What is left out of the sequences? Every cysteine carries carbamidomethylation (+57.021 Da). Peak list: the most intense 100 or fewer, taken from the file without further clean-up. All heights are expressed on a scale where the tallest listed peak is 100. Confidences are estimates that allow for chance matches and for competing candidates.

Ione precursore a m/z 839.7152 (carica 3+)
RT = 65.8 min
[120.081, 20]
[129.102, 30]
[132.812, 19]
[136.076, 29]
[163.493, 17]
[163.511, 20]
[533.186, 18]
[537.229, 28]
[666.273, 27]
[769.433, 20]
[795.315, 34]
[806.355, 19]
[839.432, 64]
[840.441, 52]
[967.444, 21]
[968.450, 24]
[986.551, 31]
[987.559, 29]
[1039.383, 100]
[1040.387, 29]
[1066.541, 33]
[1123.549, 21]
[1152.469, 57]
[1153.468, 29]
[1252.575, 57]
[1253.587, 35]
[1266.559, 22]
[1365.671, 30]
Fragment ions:
| m/z | ion |
|---|---|
| 537.229 | y4 |
| 666.273 | y5 |
| 795.315 | y6 |
| 1039.383 | y8 |
| 1152.469 | y9 |
| 1123.549 | b10 |
| 1365.671 | b12 |
| 120.081 | F immonium |
| 136.076 | Y immonium |
| 1040.387 | y8 isotope |
| 1153.468 | y9 isotope |
Best candidate: KGEFVNEYVGELIDEEECMAR
Estimated confidence: 90%
Mods: only the fixed ones; Molecular formula: C107H165N27O39S2; Calculated monoisotopic mass: 2516.1199 Da; Precursor error: +1.5 ppm; Matched intensity: 44%; Backbone bonds with an ion: 6 of 20; Organism: Homo sapiens

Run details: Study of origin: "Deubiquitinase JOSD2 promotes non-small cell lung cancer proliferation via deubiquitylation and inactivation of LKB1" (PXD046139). Organism of origin: Homo sapiens. Recorded for this sample: material: cell lysate affinity pull-down. Proteins were subjected to digestion with trypsin. For these measurements the instrument was Q Exactive Plus and fragmentation was done by HCD.